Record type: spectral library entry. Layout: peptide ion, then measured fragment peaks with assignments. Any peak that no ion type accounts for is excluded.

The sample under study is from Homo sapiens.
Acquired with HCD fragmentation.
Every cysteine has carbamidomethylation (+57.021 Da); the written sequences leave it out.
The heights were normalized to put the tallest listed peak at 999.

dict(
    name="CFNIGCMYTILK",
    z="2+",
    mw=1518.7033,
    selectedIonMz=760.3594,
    peaks=[(104.053, 44, "Imm-M"), (120.081, 245, "Imm-F"), (129.102, 160, "y1-H2O"), (130.086, 92, "y1-NH3"), (133.043, 322, "a1"), (136.075, 85, "Imm-Y"), (147.113, 172, "y1"), (187.144, 80, "internal-TI-CO"), (197.127, 23, "internal-TI-H2O"), (200.139, 82, "internal-NI-CO"), (215.139, 81, "internal-TI"), (218.060, 99, "internal-GC"), (228.134, 57, "internal-NI"), (260.197, 181, "y2"), (262.119, 50, "internal-FN"), (265.119, 36, "internal-YT"), (280.111, 999, "a2"), (285.155, 22, "internal-NIG"), (308.106, 373, "b2"), (331.143, 42, "internal-IGC"), (349.099, 66, "internal-GCM"), (373.280, 58, "y3"), (378.146, 19, "internal-MYT-H2O"), (394.153, 17, "a3"), (396.159, 38, "internal-MYT"), (404.138, 63, "b3-H2O"), (405.124, 63, "b3-NH3"), (422.149, 461, "b3"), (445.184, 16, "internal-NIGC"), (455.144, 18, "internal-CMY"), (474.329, 109, "y4"), (507.236, 21, "a4"), (535.234, 37, "b4"), (637.386, 65, "y5"), (768.434, 20, "y6"), (928.465, 22, "y7"), (985.485, 199, "y8"), (1098.556, 40, "y9"), (1212.603, 40, "y10"), (1213.596, 45, "y10 isotope")]
)
Confidence: 99%

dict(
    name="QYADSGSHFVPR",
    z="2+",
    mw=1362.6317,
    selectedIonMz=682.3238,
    peaks=[(110.072, 54, "Imm-H"), (136.076, 93, "Imm-Y"), (175.120, 295, "y1"), (187.072, 51, "internal-AD"), (203.065, 36, "internal-DS"), (255.146, 188, "y2-NH3"), (264.135, 400, "a2"), (272.172, 999, "y2"), (274.119, 295, "b2-H2O"), (275.100, 45, "b2-NH3"), (292.130, 84, "b2"), (345.157, 100, "b3-H2O"), (369.155, 53, "internal-SGSH"), (371.240, 375, "y3"), (443.732, 299, "y8 2+"), (460.185, 112, "b4-H2O"), (518.310, 482, "y4"), (536.763, 224, "y10 2+"), (618.290, 74, "y11 2+"), (655.369, 357, "y5"), (673.320, 563, "p-H2O 2+"), (673.815, 746, "p-NH3 2+"), (742.406, 189, "y6"), (799.425, 308, "y7"), (886.453, 448, "y8"), (976.389, 92, "b9-NH3"), (1001.484, 296, "y9"), (1072.521, 670, "y10"), (1075.443, 67, "b10-NH3")]
)
Confidence: 99%

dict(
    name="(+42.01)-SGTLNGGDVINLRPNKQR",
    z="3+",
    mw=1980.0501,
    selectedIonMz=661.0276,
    peaks=[(130.051, 17, "b1"), (159.078, 13, "a2"), (169.062, 24, "b2-H2O"), (175.121, 64, "y1"), (187.146, 38, "internal-TL-CO"), (215.141, 15, "internal-TL"), (228.137, 14, "internal-LN"), (260.126, 68, "a3"), (270.111, 364, "b3-H2O"), (288.122, 210, "b3"), (344.125, 15, "internal-NGGD"), (383.196, 186, "b4-H2O"), (401.206, 14, "b4"), (456.286, 10, "y7 2+"), (513.308, 22, "y8 2+"), (569.851, 55, "y9 2+"), (572.268, 20, "b6"), (619.385, 257, "y10 2+"), (642.375, 45, "y5"), (655.357, 19, "p-NH3 3+"), (676.895, 83, "y11 2+"), (705.409, 154, "y12 2+"), (725.410, 52, "y13-NH3 2+"), (733.920, 666, "y13 2+"), (782.429, 312, "y14-NH3 2+"), (790.942, 999, "y14 2+"), (838.973, 166, "y15-NH3 2+"), (847.485, 365, "y15 2+"), (917.509, 15, "y17-H2O 2+")]
)
Confidence: 99%

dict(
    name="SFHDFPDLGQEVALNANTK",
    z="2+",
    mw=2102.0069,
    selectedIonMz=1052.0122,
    peaks=[(110.072, 420, "Imm-H"), (129.103, 51, "y1-H2O"), (130.086, 26, "y1-NH3"), (147.113, 58, "y1"), (186.087, 38, "internal-GQ"), (207.113, 46, "a2"), (216.098, 25, "internal-NT"), (230.150, 32, "y2-H2O"), (248.160, 145, "y2"), (253.093, 397, "internal-HD"), (285.134, 25, "internal-FH"), (299.171, 31, "internal-LGQ"), (300.130, 18, "internal-NAN"), (345.176, 57, "y3-NH3"), (354.156, 203, "b3-H2O"), (362.203, 175, "y3"), (370.208, 18, "internal-ALNA"), (372.166, 438, "b3"), (400.161, 206, "internal-FHD"), (416.213, 27, "y4-NH3"), (433.240, 174, "y4"), (469.182, 48, "b4-H2O"), (487.193, 999, "b4"), (530.257, 52, "y5-NH3"), (547.233, 22, "internal-FHDF"), (547.283, 292, "y5"), (606.267, 327, "a5"), (616.252, 78, "b5-H2O"), (634.262, 746, "b5"), (637.278, 30, "b11 2+"), (640.294, 45, "internal-PDLGQE"), (643.341, 19, "y6-NH3"), (660.367, 184, "y6"), (714.377, 22, "y7-NH3"), (722.332, 19, "b13 2+"), (731.317, 33, "b6"), (731.404, 273, "y7"), (735.382, 29, "y14 2+"), (808.916, 34, "y15 2+"), (830.473, 113, "y8"), (846.342, 148, "b7"), (871.413, 20, "b16 2+"), (925.954, 29, "y17-H2O 2+"), (926.451, 54, "y17-NH3 2+"), (931.429, 30, "a8"), (934.959, 275, "y17 2+"), (959.424, 135, "b8"), (959.519, 75, "y9"), (1008.494, 20, "y18 2+"), (1016.449, 42, "b9"), (1043.005, 73, "p-H2O 2+"), (1043.503, 131, "p-NH3 2+"), (1070.547, 37, "y10-NH3"), (1087.573, 43, "y10"), (1127.570, 18, "y11-NH3"), (1240.654, 21, "y12-NH3"), (1257.680, 181, "y12"), (1273.547, 92, "b11"), (1372.623, 96, "b12"), (1443.655, 101, "b13"), (1451.747, 42, "y14-H2O"), (1452.740, 107, "y14-NH3"), (1469.759, 825, "y14"), (1556.743, 90, "b14"), (1599.792, 33, "y15-NH3"), (1616.827, 194, "y15"), (1670.781, 46, "b15"), (1714.834, 30, "y16-NH3"), (1731.858, 146, "y16"), (1741.829, 29, "b16")]
)
Confidence: 99%